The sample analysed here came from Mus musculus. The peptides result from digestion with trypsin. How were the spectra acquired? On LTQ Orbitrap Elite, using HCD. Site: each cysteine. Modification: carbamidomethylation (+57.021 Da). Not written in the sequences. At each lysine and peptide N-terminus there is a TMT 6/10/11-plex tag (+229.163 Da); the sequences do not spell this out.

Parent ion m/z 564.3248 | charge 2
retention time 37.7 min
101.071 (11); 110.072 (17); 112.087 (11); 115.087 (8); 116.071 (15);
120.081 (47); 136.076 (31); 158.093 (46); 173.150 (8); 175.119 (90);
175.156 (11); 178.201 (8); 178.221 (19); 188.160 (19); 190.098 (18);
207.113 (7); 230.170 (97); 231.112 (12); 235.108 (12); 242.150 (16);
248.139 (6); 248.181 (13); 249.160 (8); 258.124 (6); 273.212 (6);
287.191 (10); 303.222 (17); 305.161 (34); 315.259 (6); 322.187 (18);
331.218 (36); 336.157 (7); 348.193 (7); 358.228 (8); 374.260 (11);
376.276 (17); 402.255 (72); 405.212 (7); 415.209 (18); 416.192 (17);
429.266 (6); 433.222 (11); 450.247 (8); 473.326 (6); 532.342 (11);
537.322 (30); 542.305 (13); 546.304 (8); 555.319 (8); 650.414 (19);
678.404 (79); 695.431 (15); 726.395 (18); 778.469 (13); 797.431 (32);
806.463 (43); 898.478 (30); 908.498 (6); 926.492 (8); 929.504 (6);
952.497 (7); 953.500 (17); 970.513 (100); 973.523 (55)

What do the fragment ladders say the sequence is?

Since the precursor at m/z 564.3248 has charge 2+, its neutral mass is 1126.635 Da.

y ions, from the C-terminus, starting at water plus a proton (19.018):
y1 175.119: +156.101 = R
y2 322.187: +147.068 = F
y3 450.247: +128.060 = Q
y5 726.395: +276.148 = maybe L/I + Y; order not shown
y6 797.431: +71.036 = A
Step from the last y ion to MH+: 330.21 = T with the terminal +229.16

In the b series, reading runs from the N-terminus and begins at a proton (1.007):
b1 331.218: +330.211 = T with the terminal +229.16
b2 402.255: +71.037 = A
b4 678.404: +276.149 = maybe L/I + Y; order not shown
b5 806.463: +128.059 = Q
From the last b ion to the whole peptide (MH+, less water): 303.17 = maybe F + R; order not shown

That gives TA[gap 276.149]QFR; these steps do not settle the rest.

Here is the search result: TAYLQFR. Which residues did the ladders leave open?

The gap of 276.149 is YL, calculated 276.147.
Calculated mass 1126.634 Da; observed 1126.635 Da.

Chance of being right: 0.95
Ions assigned: whole tag (230.170), y1 (175.119), b4 (678.404), b2 (402.255), imm(F) (120.081), y1-NH3 (158.093), b5 (806.463), b1 (331.218), y2-NH3 (305.161), y6 (797.431), imm(Y) (136.076), a3 (537.322), y5 (726.395), y2 (322.187), a1 (303.222), int. LQ (242.150), a5 (778.469), int. AY (235.108), imm(R-NH3) (112.087), a2 (374.260), y3-NH3 (433.222), imm(Q) (101.071), y3 (450.247), y4-NH3 (546.304), prec-H2O^2 (555.319), int. YLQ (405.212), int. AYL (348.193), int. AY-CO (207.113)